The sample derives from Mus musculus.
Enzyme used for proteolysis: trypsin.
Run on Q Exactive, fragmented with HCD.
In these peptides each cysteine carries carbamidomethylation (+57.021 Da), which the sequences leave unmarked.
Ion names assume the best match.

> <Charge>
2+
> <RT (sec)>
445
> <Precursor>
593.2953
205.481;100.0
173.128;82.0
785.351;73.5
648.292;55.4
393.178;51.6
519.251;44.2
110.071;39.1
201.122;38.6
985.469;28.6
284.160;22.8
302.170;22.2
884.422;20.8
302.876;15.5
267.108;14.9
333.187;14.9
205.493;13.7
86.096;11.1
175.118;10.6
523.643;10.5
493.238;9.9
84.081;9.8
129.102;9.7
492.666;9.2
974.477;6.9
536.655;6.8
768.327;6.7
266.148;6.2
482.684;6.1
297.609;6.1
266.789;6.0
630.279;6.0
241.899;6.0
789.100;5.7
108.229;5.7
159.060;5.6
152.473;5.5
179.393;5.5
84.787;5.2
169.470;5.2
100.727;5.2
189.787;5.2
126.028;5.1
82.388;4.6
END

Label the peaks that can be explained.
175.118 y1 +R; 333.187 y3 +SA; 519.251 y5 +GE; 648.292 y6 +E; 785.351 y7 +H; 393.178 y7++; 884.422 y8 +V; 985.469 y9 +T; 493.238 y9++; 201.122 b2 +SI; 302.170 b3 +T; 630.279 y6-H2O; 768.327 y7-NH3; 284.160 b3-H2O; 173.128 a2; 267.108 int(HE); 86.096 Imm-L/I; 110.071 Imm-H

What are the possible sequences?
SITVHEGESAR 0.99

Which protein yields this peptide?
Titin (Ttn, A2ASS6), residues 34358 to 34368.

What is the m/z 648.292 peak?
The ion at m/z 648.292 is y6, corresponding to the last 6 residues (EGESAR), charge 1+.

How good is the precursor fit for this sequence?
The calculated value is m/z 593.2966, and the resulting error is -2.1 ppm.

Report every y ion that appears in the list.
y1, y3, y5, y6, y7, y8 and y9.